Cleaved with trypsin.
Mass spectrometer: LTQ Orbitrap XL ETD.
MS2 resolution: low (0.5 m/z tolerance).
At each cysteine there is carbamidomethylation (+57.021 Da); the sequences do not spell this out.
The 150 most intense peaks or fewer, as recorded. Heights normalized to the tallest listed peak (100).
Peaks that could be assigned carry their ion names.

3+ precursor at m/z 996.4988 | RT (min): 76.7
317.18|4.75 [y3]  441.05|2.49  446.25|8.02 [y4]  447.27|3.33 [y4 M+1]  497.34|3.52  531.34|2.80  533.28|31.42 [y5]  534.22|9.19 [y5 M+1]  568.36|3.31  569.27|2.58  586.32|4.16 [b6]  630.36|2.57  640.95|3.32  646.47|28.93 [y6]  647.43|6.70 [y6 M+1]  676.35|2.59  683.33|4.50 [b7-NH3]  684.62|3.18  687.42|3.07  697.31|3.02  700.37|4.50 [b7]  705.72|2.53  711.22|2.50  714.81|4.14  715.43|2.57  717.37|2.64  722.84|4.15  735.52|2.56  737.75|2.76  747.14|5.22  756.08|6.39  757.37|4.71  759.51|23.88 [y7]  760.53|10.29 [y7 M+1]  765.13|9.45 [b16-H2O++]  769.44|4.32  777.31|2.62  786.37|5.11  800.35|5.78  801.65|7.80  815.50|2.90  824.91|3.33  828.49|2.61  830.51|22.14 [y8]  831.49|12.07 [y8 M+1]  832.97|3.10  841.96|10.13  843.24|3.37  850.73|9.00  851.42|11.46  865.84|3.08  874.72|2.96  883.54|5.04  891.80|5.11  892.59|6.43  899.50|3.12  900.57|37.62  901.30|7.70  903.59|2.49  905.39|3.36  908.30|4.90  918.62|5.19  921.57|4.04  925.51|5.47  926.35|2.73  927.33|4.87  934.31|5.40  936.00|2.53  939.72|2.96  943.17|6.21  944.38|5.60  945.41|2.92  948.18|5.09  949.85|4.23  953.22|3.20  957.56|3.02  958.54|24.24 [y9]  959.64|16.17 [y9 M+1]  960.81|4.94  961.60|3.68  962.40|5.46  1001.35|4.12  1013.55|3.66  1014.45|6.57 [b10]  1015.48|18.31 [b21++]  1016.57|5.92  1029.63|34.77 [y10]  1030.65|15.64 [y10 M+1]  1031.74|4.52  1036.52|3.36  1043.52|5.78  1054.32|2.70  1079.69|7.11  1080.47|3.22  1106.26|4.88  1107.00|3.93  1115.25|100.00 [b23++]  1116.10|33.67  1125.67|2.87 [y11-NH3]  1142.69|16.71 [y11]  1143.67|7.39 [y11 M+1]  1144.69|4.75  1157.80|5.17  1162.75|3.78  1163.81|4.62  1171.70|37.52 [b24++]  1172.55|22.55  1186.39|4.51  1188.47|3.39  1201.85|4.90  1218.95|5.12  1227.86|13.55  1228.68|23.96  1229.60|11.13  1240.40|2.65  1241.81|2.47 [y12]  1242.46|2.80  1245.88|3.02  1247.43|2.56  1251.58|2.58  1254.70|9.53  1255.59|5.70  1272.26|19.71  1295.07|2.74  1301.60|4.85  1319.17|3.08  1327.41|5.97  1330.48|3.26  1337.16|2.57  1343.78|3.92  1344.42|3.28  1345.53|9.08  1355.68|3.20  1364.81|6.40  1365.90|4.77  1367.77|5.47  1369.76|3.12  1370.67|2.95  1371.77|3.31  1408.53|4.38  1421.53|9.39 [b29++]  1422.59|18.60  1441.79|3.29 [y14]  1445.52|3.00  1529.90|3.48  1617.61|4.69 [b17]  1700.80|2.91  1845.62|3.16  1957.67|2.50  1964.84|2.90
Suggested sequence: EVASQANDQAGDGTTTAT[Formyl]VLAQAIISEGLK 70% / EVASQANDQAGDGTTT[Formyl]ATVLAQAIISEGLK 5% / EVASQANDQAGDGTT[Formyl]TATVLAQAIISEGLK 5%
The site of the modification is ambiguous.